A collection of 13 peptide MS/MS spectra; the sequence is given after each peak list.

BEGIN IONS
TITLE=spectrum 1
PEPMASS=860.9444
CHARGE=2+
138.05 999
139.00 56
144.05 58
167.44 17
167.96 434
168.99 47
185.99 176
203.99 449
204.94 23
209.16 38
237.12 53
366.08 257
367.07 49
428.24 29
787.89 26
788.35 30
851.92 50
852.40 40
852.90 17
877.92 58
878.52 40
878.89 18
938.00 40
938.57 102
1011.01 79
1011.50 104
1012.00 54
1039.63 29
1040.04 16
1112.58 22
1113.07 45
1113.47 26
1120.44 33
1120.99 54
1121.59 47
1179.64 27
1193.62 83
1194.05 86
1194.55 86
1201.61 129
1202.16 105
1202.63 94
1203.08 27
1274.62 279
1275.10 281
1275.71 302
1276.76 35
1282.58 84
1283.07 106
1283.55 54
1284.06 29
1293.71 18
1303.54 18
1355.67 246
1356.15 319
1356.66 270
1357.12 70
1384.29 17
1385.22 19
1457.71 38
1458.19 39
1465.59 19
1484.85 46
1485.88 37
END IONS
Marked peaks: 428.24 = y4 | 1282.58 = y11 | 1484.85 = y13 +SD | 237.12 = b2 +HV | 1179.64 = b10 | 1293.71 = b11 +N | 1275.71 = b11-H2O | 209.16 = a2 | 851.92 = parent-H2O²⁺ | 1276.76 = b11-H2O iso1 | 1485.88 = y13 iso1
Possible identities: {"HVSDDMKTHKNPALK": "90%"}
Intensity explained: 11%
Bond coverage: 4 of 14
Protein: Adenylyl cyclase-associated protein 1 (CAP1, Q01518)

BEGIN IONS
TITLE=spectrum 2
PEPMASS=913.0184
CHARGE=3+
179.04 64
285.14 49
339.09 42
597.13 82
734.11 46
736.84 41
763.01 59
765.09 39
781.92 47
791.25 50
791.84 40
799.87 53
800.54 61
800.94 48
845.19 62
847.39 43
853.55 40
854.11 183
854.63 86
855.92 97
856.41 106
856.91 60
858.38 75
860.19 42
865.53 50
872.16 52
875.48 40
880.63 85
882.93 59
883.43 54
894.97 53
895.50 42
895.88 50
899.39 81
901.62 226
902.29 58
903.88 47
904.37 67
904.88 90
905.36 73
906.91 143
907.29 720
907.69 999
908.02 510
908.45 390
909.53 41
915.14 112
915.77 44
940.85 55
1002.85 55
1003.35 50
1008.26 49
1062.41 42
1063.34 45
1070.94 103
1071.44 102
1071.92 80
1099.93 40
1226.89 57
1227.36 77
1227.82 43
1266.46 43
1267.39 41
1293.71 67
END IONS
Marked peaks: 179.04 = y1 +C[Carbamidomethyl] | 339.09 = y2 +C[Carbamidomethyl] | 597.13 = y6 | 791.25 = y8 +GH | 1008.26 = y10 +GC[Carbamidomethyl] | 1266.46 = y14 | 1226.89 = y25²⁺ | 285.14 = b2 +QR | 858.38 = b7 | 1071.44 = b9 +RG | 865.53 = b17²⁺ | 1070.94 = b21²⁺ | 856.41 = b17-H2O²⁺ | 854.11 = b26³⁺ or y19-NH3²⁺ | 907.29 = parent-H2O³⁺ | 1267.39 = y14 iso1
Possible identities: {"QRPNSC[Carbamidomethyl]DRGSGQQGGGSGC[Carbamidomethyl]GHGSGGC[Carbamidomethyl]C[Carbamidomethyl]": "90%"}
Intensity explained: 28%
Bond coverage: 9 of 26
Protein: Late cornified envelope protein 3D (LCE3D, Q9BYE3)

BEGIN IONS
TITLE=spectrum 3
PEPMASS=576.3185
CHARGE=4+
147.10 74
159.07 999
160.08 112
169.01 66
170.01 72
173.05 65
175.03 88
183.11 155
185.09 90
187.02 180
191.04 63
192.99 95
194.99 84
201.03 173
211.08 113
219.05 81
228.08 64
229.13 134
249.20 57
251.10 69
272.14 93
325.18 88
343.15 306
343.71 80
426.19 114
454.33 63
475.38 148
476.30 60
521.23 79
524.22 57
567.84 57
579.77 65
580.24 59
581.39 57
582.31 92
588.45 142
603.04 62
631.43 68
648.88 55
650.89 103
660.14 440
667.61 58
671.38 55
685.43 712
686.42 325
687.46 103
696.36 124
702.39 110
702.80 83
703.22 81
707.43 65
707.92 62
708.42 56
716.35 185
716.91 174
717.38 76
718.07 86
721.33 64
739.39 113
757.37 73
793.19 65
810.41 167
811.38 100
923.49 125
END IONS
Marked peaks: 147.10 = y1 +K | 475.38 = y4 +NTL | 588.45 = y5 +I | 685.43 = y6 +P | 631.43 = b11²⁺ | 660.14 = b12²⁺ +G | 716.35 = b13²⁺ +L | 228.08 = b3-H2O | 650.89 = b12-H2O²⁺ | 343.15 = y6²⁺ or y3-H2O | 159.07 = imm. W | 476.30 = y4 iso1 | 686.42 = y6 iso1
Possible identities: {"GGMRKFIC[Carbamidomethyl]PLTGLWPINTLK": "99%"}
Intensity explained: 44%
Bond coverage: 7 of 19
Protein: Beta-2-glycoprotein 1 (APOH, P02749)

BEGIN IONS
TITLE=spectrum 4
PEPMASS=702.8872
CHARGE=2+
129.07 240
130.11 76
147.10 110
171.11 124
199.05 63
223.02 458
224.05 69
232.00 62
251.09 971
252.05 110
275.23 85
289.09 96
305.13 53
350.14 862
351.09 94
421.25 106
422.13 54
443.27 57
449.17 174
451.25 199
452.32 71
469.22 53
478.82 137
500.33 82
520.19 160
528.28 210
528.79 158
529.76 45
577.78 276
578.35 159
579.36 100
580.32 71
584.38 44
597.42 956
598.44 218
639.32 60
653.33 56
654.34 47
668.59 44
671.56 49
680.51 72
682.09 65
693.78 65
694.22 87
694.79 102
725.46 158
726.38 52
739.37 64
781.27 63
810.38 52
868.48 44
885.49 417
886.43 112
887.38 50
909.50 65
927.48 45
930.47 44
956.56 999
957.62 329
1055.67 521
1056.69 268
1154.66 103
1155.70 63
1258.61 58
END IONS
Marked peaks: 147.10 = y1 +K | 275.23 = y2 +K | 500.33 = y4 +PQ | 597.42 = y5 +P | 725.46 = y6 +K | 885.49 = y7 +C[Carbamidomethyl] | 443.27 = y7²⁺ | 956.56 = y8 +A | 478.82 = y8²⁺ | 1055.67 = y9 +V | 528.28 = y9²⁺ | 1154.66 = y10 +V | 577.78 = y10²⁺ | 251.09 = b2 +SY | 350.14 = b3 +V | 449.17 = b4 +V | 520.19 = b5 +A | 1258.61 = b11 | 129.07 = y1-H2O | 868.48 = y7-NH3 | 223.02 = a2 | 421.25 = a4 | 693.78 = parent-H2O²⁺ | 351.09 = b3 iso1 | 598.44 = y5 iso1 | 726.38 = y6 iso1 | 886.43 = y7 iso1 | 957.62 = y8 iso1 | 1056.69 = y9 iso1 | 1155.70 = y10 iso1
Possible identities: {"SYVVAC[Carbamidomethyl]KPPQKK": "99%"}
Intensity explained: 77%
Bond coverage: 9 of 11
Protein: Ribonuclease 7 (RNASE7, Q9H1E1)

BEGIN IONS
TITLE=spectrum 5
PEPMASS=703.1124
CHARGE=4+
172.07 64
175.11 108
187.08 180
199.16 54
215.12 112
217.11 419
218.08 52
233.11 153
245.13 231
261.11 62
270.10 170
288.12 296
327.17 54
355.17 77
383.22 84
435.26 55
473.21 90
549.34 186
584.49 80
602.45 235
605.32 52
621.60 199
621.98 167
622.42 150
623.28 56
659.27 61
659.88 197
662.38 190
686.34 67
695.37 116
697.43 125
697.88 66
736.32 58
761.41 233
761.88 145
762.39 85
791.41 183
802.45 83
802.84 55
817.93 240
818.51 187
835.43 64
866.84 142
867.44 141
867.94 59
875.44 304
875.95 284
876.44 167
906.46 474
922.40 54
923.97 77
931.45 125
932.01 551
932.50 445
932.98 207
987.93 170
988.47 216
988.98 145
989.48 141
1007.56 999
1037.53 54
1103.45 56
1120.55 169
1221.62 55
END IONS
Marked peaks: 217.11 = y3²⁺ +REK | 761.41 = y6 +LTD | 802.45 = y14²⁺ | 866.84 = y15²⁺ +E | 621.60 = y16³⁺ +E | 988.47 = y17²⁺ +I | 659.27 = y17³⁺ | 1037.53 = y18²⁺ +V | 1103.45 = y19²⁺ +M | 261.11 = b2 +FL | 605.32 = b5 +ESQ | 736.32 = b6 +M | 835.43 = b7 +V | 922.40 = y16-H2O²⁺ | 233.11 = a2 | 931.45 = y16²⁺ or b8-NH3
Possible identities: {"FLESQMVIEESILQSDKALTDREK": "90%"}
Intensity explained: 19%
Bond coverage: 9 of 23
Protein: Guanylate-binding protein 6 (GBP6, Q6ZN66)

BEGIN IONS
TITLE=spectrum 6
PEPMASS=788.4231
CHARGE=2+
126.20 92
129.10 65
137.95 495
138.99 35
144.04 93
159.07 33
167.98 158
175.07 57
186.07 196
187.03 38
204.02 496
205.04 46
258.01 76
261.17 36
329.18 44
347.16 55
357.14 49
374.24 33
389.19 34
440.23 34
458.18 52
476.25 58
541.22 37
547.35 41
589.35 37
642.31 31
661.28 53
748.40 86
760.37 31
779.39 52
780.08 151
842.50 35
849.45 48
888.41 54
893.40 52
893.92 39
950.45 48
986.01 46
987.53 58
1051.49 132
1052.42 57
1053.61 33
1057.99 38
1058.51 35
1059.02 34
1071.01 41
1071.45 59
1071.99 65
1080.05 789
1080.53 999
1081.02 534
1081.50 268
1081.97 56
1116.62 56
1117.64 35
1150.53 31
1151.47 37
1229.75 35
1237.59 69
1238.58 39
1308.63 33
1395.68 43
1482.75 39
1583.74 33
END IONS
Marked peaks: 261.17 = y2 +NK | 374.24 = y3 +L | 760.37 = y6 +EKE | 888.41 = y7 +K | 987.53 = y8 +V | 1116.62 = y9 +E | 1229.75 = y10 +L | 347.16 = b3 +MSQ | 589.35 = b5 +LE | 129.10 = y1-H2O | 357.14 = y3-NH3 | 329.18 = b3-H2O | 779.39 = parent-H2O²⁺ | 1117.64 = y9 iso1
Possible identities: {"MSQLEVKEKELNK": "90%"}
Intensity explained: 9%
Bond coverage: 7 of 12
Protein: Desmoplakin (DSP, P15924)

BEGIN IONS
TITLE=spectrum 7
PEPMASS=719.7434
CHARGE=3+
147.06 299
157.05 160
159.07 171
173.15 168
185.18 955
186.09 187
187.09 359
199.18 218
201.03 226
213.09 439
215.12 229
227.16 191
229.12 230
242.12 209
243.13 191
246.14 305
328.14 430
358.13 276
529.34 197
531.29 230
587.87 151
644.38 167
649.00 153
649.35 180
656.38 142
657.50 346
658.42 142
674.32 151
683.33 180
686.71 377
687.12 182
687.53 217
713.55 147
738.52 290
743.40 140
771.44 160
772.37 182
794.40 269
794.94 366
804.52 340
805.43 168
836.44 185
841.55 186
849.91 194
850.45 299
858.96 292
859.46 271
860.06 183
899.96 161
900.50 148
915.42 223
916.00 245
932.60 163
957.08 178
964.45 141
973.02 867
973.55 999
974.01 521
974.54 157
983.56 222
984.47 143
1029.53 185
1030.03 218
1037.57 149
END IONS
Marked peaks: 147.06 = y1 +K | 246.14 = y2 +V | 531.29 = y5 +TAI | 644.38 = y6 +L | 804.52 = y7 +C[Carbamidomethyl] | 932.60 = y8 +K | 587.87 = y10²⁺ +IE | 674.32 = y12²⁺ +GD | 794.94 = y14²⁺ +LK | 858.96 = y15²⁺ +E | 916.00 = y16²⁺ +L | 973.02 = y17²⁺ +D | 1030.03 = y18²⁺ +L | 686.71 = y18³⁺ | 213.09 = b2 +VL | 328.14 = b3 +D | 683.33 = b6 +LEL | 983.56 = b9 +KGD | 899.96 = b16²⁺ | 229.12 = y2-NH3 | 185.18 = a2 | 805.43 = y7 iso1 | 984.47 = b9 iso1
Possible identities: {"VLDLELKGDIEKC[Carbamidomethyl]LTAIVK": "99%"}
Intensity explained: 43%
Bond coverage: 15 of 18
Protein: Annexin A1 (ANXA1, P04083)

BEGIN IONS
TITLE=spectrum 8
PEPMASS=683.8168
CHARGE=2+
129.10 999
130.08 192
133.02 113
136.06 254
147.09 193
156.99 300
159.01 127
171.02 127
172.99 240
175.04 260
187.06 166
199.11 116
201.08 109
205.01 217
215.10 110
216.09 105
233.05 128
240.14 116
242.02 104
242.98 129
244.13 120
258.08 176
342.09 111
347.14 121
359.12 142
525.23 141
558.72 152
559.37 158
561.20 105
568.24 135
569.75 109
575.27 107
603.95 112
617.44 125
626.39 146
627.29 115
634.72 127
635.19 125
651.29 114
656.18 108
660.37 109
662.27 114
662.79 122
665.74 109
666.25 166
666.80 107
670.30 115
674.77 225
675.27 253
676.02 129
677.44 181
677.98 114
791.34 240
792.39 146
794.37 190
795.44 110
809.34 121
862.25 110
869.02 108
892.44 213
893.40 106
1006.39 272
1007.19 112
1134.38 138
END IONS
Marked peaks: 147.09 = y1 +K | 359.12 = b3 +KTE | 575.27 = b5 +TD | 129.10 = y1-H2O | 342.09 = b3-NH3 | 674.77 = parent-H2O²⁺
Possible identities: {"KTETDNQSNAMK": "90%"}
Intensity explained: 17%
Bond coverage: 3 of 11
Protein: Terminal uridylyltransferase 4 (TUT4, Q5TAX3)

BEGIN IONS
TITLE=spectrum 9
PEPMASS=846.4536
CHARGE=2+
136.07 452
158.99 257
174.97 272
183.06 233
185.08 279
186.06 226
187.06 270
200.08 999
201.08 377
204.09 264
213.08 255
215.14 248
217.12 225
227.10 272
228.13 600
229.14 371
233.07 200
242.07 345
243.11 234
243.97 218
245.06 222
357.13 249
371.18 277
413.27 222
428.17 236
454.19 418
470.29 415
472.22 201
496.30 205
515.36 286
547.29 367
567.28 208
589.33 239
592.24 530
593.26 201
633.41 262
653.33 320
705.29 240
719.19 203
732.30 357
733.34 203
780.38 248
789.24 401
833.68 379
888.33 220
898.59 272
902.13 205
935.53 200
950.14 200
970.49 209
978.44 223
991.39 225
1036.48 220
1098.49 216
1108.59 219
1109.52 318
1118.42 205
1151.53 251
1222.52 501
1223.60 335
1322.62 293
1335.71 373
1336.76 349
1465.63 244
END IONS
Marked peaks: 204.09 = y2 +GK | 592.24 = y5 +C[Carbamidomethyl]LD | 705.29 = y6 +L | 1036.48 = y9 +FAL | 1151.53 = y10 +D | 1222.52 = y11 +A | 1335.71 = y12 +L | 732.30 = y13²⁺ +K | 789.24 = y14²⁺ +L | 357.13 = b3 +DLK | 470.29 = b4 +L | 187.06 = y2-NH3 | 970.49 = b9-NH3 | 593.26 = y5 iso1 | 1223.60 = y11 iso1 | 1336.76 = y12 iso1
Possible identities: {"DLKLADFALLC[Carbamidomethyl]LDGK": "99%"}
Intensity explained: 28%
Bond coverage: 9 of 14
Protein: Lactotransferrin (LTF, P02788)

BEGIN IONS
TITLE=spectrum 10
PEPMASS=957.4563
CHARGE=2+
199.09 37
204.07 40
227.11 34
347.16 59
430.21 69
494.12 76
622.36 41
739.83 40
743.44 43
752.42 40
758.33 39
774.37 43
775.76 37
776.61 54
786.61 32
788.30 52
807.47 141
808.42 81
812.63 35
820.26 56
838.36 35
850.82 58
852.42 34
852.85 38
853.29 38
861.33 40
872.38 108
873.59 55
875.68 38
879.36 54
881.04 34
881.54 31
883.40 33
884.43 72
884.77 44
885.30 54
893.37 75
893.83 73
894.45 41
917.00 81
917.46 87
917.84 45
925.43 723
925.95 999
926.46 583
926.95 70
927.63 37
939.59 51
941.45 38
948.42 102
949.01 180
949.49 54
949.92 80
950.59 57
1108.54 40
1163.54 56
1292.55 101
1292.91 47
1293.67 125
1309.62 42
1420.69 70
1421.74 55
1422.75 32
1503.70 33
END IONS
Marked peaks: 347.16 = y3 +AEK | 494.12 = y4 +M[Oxidation] | 622.36 = y5 +K | 227.11 = b2 +IL | 872.38 = b7 | 1163.54 = b9 +QY | 1292.55 = b10 +E | 1420.69 = b11 +K | 199.09 = a2 | 948.42 = parent-H2O²⁺ | 1421.74 = b11 iso1
Possible identities: {"ILNEMRDQYEKM[Oxidation]AEK": "90%"}
Intensity explained: 13%
Bond coverage: 6 of 14

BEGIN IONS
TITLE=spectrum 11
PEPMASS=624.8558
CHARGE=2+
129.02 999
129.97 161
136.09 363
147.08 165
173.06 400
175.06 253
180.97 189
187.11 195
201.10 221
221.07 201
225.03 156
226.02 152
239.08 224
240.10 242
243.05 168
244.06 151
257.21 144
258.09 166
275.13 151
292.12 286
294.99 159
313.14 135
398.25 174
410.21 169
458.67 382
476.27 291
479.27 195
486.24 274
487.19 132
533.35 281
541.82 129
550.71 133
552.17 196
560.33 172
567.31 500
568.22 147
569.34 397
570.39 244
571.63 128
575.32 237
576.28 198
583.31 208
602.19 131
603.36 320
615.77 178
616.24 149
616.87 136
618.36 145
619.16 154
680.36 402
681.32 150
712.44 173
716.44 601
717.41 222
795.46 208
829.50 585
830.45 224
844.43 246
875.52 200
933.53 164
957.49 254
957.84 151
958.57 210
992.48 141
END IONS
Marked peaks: 175.06 = y1 +R | 603.36 = y6 | 716.44 = y7 +L | 829.50 = y8 +L | 957.49 = y9 +K | 479.27 = y9²⁺ | 292.12 = b2 +YQ | 533.35 = b4 +KL | 875.52 = b8 | 275.13 = b2-NH3 | 615.77 = parent-H2O²⁺ | 830.45 = y8 iso1
Possible identities: {"YQKLLAASQAR": "99%"}
Intensity explained: 23%
Bond coverage: 6 of 10
Protein: Periplakin (PPL, O60437)

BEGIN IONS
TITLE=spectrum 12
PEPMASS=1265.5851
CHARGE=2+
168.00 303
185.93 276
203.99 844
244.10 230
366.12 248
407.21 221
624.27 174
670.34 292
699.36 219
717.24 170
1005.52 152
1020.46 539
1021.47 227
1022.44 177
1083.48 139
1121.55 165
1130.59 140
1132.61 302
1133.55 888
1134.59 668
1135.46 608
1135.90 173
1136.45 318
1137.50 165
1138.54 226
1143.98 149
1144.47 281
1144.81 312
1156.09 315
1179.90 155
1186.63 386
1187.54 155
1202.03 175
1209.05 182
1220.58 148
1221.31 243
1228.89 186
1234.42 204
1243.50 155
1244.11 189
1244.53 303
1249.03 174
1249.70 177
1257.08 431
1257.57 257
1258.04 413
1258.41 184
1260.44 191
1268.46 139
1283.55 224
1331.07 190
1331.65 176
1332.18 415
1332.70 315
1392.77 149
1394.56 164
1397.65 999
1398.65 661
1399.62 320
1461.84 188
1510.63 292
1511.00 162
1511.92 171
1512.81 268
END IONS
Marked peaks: 407.21 = y3 +YPK | 624.27 = y5 +GC[Carbamidomethyl] | 1020.46 = y9 | 1133.55 = y10 +L | 1397.65 = b12 | 1510.63 = b13 +L | 1143.98 = b20²⁺ | 699.36 = b6-NH3 | 244.10 = y2 or b2-H2O | 1021.47 = y9 iso1 | 1134.59 = y10 iso1 | 1398.65 = b12 iso1
Possible identities: {"TC[Carbamidomethyl]RNPSGHC[Carbamidomethyl]LVDLPGLEGC[Carbamidomethyl]YPK": "90%"}
Intensity explained: 29%
Bond coverage: 5 of 21
Protein: Mucin-5B (MUC5B, Q9HC84)

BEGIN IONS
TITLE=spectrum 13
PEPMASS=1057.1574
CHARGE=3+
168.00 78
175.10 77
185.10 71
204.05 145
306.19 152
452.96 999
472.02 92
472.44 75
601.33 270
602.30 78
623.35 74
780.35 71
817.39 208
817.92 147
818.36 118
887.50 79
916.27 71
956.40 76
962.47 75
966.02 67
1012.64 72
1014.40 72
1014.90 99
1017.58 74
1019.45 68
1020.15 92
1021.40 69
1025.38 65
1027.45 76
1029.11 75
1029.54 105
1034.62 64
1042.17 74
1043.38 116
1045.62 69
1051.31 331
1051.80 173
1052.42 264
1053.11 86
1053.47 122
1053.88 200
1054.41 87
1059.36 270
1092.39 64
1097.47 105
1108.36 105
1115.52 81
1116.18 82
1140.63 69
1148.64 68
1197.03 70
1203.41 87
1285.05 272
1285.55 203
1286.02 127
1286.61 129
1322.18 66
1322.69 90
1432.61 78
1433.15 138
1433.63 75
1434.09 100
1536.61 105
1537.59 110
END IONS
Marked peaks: 175.10 = y1 +R | 306.19 = y2 +M | 452.96 = y7²⁺ | 623.35 = y10²⁺ +ILD | 817.92 = y13²⁺ +QME | 1140.63 = y19²⁺ | 1285.05 = y21²⁺ +EC[Carbamidomethyl] | 601.33 = b5 | 1108.36 = b9 | 1536.61 = b13 | 1433.15 = b24²⁺ | 887.50 = y7-NH3 | 1115.52 = y9-NH3 | 1051.31 = parent-H2O³⁺ | 602.30 = b5 iso1 | 1537.59 = b13 iso1
Possible identities: {"SRELDEC[Carbamidomethyl]FAQANDQMEILDSLIREMR": "90%"}
Intensity explained: 39%
Bond coverage: 8 of 25
Protein: Desmoplakin (DSP, P15924)

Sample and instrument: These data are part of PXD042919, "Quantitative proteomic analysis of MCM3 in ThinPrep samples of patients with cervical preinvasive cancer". The sample was taken from Homo sapiens. For digestion, trypsin was used. Fragment m/z values are accurate only to about 0.5.